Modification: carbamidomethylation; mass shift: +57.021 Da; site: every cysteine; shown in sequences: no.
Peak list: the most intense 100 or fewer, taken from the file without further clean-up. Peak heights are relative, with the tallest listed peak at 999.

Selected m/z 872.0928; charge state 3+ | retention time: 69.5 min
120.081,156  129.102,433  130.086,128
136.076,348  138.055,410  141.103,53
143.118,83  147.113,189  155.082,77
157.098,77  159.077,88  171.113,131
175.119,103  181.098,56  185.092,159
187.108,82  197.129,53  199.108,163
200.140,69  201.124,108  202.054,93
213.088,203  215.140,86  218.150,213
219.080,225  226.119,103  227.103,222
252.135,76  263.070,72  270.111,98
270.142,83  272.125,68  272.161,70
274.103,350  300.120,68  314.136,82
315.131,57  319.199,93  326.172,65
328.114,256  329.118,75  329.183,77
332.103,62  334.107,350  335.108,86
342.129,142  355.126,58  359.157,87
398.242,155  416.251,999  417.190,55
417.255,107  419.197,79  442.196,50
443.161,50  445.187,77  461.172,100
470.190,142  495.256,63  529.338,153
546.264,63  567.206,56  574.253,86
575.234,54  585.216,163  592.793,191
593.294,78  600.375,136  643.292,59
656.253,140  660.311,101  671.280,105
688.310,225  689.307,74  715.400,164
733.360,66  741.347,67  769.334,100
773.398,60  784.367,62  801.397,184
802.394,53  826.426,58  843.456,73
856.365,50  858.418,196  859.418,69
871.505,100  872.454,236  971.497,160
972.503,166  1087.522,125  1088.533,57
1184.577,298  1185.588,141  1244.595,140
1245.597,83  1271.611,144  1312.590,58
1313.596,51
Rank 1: DKGCNIIGITGDVSPDEQDALPTAK (firm, 99%)
Mods: only the fixed ones | Intensity explained: 59% | Bonds covered: 18 of 24 | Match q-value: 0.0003 | Taxon: Treponema denticola | Order not fixed by the main ion series: D1-N5, T10-D12
Fragment ions: {"416.25": "y4", "129.10": "y1-18", "274.10": "internal TGD", "1184.58": "y11", "688.31": "b6", "227.10": "b2-17", "218.15": "y2", "858.42": "b8", "592.79": "y11^2", "147.11": "y1", "801.40": "b7", "972.50": "y9", "715.40": "y7", "585.22": "internal PDEQD", "971.50": "b9", "398.24": "y4-18", "529.34": "y5", "1271.61": "y12", "470.19": "internal PDEQ", "342.13": "internal PDE", "1185.59": "y11+i", "656.25": "internal PDEQDA", "1244.60": "b12", "600.38": "y6", "130.09": "y1-17", "1087.52": "y10", "201.12": "y2-17", "417.26": "y4+i", "671.28": "b6-17", "226.12": "b2-18", "660.31": "a6", "319.20": "y3", "359.16": "internal GDVS", "1245.60": "b12+i", "593.29": "y11^2+i", "445.19": "internal GCNI", "329.18": "internal GITG", "689.31": "b6+i", "843.46": "y8", "272.16": "internal GIT", "200.14": "y2-18", "859.42": "b8+i", "272.13": "internal GDV", "300.12": "internal SPD", "332.10": "internal GCN", "784.37": "b7-17", "773.40": "a7", "826.43": "y8-17", "1088.53": "y10+i", "315.13": "internal QDA", "575.23": "b5", "802.39": "b7+i"}

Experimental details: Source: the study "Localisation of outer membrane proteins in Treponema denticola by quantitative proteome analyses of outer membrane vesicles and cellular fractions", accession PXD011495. Source organism: Treponema denticola ATCC 35405. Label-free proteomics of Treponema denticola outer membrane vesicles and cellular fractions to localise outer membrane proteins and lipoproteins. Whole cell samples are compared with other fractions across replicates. SDS-PAGE for 6 min, in-gel trypsin digestion, Orbitrap (Q Exactive) LC-MS/MS, label-free quantification with MaxQuant. Sample conditions: strain: ATCC 35405. The proteins underwent trypsin digestion. MS instrument: Q Exactive | fragmentation: HCD.